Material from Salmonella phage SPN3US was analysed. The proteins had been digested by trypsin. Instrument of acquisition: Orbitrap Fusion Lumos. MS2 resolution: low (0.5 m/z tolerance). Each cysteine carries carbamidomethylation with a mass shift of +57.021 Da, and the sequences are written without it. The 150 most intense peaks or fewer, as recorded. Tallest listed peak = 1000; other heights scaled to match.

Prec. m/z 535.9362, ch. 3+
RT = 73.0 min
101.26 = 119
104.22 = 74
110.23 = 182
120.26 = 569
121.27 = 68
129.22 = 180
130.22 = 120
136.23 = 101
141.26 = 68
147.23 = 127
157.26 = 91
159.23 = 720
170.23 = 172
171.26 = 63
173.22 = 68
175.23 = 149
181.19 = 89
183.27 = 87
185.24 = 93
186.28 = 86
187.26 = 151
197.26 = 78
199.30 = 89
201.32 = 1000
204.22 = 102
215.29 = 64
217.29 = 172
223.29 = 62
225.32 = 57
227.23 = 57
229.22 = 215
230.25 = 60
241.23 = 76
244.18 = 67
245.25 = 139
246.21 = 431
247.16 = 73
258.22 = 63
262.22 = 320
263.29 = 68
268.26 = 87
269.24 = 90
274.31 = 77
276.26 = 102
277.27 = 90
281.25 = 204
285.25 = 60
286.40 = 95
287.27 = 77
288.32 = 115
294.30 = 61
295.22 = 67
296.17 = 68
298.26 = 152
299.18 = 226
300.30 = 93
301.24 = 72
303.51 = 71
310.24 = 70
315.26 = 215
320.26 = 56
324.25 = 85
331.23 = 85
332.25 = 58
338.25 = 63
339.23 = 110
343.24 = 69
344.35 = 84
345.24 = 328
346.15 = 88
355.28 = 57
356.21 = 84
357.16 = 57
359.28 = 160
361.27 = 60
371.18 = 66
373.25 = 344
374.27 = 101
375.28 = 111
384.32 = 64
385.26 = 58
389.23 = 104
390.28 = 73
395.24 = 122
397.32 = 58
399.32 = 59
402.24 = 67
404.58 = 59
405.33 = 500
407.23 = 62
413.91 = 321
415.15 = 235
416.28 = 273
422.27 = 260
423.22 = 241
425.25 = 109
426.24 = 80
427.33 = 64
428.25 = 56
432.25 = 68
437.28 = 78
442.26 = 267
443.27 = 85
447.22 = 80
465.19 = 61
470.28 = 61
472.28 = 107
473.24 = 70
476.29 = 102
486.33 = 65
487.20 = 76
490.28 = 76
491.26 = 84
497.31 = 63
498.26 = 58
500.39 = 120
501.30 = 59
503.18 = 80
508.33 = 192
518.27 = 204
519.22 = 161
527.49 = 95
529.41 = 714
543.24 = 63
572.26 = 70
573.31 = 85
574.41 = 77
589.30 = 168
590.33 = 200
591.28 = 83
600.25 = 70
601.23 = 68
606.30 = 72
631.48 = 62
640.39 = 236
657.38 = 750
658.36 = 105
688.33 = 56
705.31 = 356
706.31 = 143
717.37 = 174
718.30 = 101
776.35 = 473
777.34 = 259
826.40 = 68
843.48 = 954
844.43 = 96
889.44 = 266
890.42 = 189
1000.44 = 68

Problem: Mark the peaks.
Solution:
m/z 147.23: y1
m/z 262.22: y2
m/z 375.28: y3
m/z 476.29: y4
m/z 590.33: y5
m/z 705.31: y6
m/z 776.35: y7
m/z 889.44: y8
m/z 246.21: b2
m/z 345.24: b3
m/z 442.26: b4
m/z 589.30: b5
m/z 717.37: b6
m/z 244.18: y2-H2O
m/z 425.25: b4-NH3
m/z 120.26: imm F
m/z 443.27: b4 iso1
m/z 591.28: y5 iso1
m/z 706.31: y6 iso1
m/z 718.30: b6 iso1
m/z 777.34: y7 iso1
m/z 890.42: y8 iso1

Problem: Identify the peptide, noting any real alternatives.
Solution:
  MNVPFQLADNTLDK	99%